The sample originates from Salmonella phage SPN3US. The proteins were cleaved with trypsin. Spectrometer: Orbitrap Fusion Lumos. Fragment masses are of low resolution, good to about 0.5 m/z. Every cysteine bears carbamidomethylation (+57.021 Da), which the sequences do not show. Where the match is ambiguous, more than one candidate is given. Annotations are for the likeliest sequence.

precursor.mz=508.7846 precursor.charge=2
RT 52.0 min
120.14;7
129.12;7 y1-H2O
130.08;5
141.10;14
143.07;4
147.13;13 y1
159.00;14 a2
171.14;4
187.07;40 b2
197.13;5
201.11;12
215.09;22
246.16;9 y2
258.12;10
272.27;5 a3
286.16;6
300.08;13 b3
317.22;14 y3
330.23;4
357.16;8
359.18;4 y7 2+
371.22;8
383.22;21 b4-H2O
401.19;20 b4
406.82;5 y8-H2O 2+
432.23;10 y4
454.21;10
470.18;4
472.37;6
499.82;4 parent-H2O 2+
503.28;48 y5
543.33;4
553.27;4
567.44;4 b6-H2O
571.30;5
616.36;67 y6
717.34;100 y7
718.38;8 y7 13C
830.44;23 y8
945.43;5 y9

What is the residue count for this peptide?
10 residues in total.

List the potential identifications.
ADITIADAVK
Conf.: 0.99

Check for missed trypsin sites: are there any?
No.

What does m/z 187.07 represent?
The peak at m/z 187.07 belongs to b2, i.e. the first 2 residues (AD), charge 1+.